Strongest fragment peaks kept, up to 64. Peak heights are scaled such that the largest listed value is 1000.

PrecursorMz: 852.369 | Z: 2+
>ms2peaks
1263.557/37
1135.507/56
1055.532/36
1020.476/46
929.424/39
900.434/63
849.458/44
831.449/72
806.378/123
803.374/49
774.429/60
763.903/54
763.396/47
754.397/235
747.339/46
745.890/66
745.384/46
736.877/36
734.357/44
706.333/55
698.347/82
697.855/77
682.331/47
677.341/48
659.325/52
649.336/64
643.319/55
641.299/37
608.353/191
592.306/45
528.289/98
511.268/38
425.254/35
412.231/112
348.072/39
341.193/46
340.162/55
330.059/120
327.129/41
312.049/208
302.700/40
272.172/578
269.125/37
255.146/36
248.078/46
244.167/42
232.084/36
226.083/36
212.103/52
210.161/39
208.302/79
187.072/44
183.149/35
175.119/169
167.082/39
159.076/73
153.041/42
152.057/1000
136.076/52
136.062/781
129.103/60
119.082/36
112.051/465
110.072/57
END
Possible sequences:
* LPNGASHGPS[+79.9663]PVAS[+79.9663]PR (good)
Calculated monoisotopic mass: 1702.7230 Da; Intensity explained: 26%; Backbone bonds with an ion: 5 of 15; From protein: Bromo domain-containing protein (NCU09482, Q7SC01); Residues: 201-216; Stretches of unproven order: L1-H7, P9-S10, P11-S14
Interpreted peaks: 110.072 immonium H | 175.119 y1 | 183.149 a2 | 255.146 y2-17 | 269.125 PNG internal | 272.172 y2 | 340.162 PNGA internal | 341.193 y3-98 | 412.231 y4-98 | 608.353 y6-98 | 641.299 y13-98^2 | 659.325 b7-18 | 677.341 b7 | 706.333 y6 | 734.357 b8 | 803.374 precursor-98^2 | 900.434 b10-98 | 929.424 y9-98

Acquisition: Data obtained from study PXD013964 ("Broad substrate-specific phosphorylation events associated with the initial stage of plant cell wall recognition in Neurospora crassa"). The sample material stems from Neurospora crassa. Sample conditions: strain: FGSC 2489; genotype: wild type; medium: Vogel's salts, pre-grown on 2% sucrose; treatment: cellobiose; dose: 0.5%; time: 2 minute; extract: IMAC phosphopeptide enrichment. Protein cleavage by trypsin. MS instrument: Q Exactive.